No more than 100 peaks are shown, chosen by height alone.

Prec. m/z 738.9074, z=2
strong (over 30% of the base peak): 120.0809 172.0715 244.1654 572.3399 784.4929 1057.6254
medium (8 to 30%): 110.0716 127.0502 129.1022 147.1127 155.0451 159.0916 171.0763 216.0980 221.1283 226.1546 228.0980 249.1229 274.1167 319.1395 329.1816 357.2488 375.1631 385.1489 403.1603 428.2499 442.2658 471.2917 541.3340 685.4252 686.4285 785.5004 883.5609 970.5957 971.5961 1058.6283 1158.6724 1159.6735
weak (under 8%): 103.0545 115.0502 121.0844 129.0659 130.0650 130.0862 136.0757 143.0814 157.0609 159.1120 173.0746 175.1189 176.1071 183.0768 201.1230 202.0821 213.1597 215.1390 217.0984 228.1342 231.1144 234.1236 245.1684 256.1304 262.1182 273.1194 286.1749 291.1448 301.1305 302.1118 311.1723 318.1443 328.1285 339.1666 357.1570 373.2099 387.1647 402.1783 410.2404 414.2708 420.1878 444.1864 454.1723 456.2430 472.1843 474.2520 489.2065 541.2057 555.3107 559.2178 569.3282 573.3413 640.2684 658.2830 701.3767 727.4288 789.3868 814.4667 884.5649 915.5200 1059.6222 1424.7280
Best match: GNFTSSVVITNLPK (99%)
Modifications: none | Formula: C66H109N17O21 | Calculated monoisotopic mass: 1475.7984 Da | Source protein: GH03795p (Dmel\CG18178, Q9VT38) | Protein positions: 214-227 | Neutral mass: 1475.800 Da
Peak labels: 120.0809 = immonium F; 121.0844 = immonium F iso1; 129.1022 = y1-H2O; 130.0862 = y1-NH3; 147.1127 = y1; 155.0451 = b2-NH3; 172.0715 = b2; 173.0746 = b2 iso1; 213.1597 = internal VI; 215.1390 = internal IT; 216.0980 = internal TN; 221.1283 = internal FT-CO; 226.1546 = y2-H2O; 228.1342 = internal NL; 231.1144 = internal FT-H2O; 234.1236 = internal NF-CO; 244.1654 = y2; 245.1684 = y2 iso1; 249.1229 = internal FT; 262.1182 = internal NF; 286.1749 = internal SVV; 291.1448 = a3; 301.1305 = b3-H2O; 302.1118 = b3-NH3; 311.1723 = internal ITN-H2O; 319.1395 = b3; 329.1816 = internal ITN; 357.2488 = y3; 373.2099 = internal SSVV; 402.1783 = b4-H2O; 403.1603 = b4-NH3; 420.1878 = b4; 428.2499 = internal VITN; 442.2658 = internal ITNL; 471.2917 = y4; 489.2065 = b5-H2O; 555.3107 = y5-NH3; 572.3399 = y5; 573.3413 = y5 iso1; 685.4252 = y6; 686.4285 = y6 iso1; 784.4929 = y7; 785.5004 = y7 iso1; 883.5609 = y8; 884.5649 = y8 iso1; 970.5957 = y9; 971.5961 = y9 iso1; 1057.6254 = y10; 1058.6283 = y10 iso1; 1059.6222 = y10 iso2; 1158.6724 = y11; 1159.6735 = y11 iso1

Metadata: Sample source (organism): Drosophila melanogaster. Peptides were generated by digestion with trypsin. Acquired on Q Exactive with HCD.